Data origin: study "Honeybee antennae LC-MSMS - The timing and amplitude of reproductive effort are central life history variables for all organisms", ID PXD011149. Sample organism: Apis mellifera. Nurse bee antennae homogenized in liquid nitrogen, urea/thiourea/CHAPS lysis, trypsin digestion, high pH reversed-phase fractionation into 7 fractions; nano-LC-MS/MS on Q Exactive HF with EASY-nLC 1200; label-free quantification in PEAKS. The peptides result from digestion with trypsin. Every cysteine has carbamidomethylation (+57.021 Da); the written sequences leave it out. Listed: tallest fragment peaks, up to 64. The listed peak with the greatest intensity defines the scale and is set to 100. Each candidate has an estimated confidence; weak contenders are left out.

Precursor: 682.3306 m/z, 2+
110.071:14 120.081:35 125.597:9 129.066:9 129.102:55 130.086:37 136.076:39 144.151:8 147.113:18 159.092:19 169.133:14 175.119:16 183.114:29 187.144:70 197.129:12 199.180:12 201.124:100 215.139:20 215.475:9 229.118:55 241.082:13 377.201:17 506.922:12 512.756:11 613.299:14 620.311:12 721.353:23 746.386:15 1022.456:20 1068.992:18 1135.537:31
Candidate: EVIDWTSWAEK
Est. probability: 0.99
Alternatives: none
Modified residues: none | Calculated mass: 1362.6456 Da | Precursor mass error: +0.8 ppm | Cleavages seen: 5 of 10 | Protein match: Nucleoside diphosphate kinase (LOC409861, A0A7M7R7J6) | Protein positions: 157-167 | Protein's organism: Apis mellifera | Neutral mass: 1362.647 Da | Residues whose order the peaks leave open: E1-V2, D4-W5, S7-E10
Matched peaks: a2 (201.124) | b2 (229.118) | y1-H2O (129.102) | y1-NH3 (130.086) | y9 (1135.537) | y6 (721.353) | y8 (1022.456) | imm W (159.092) | y1 (147.113) | y5 (620.311)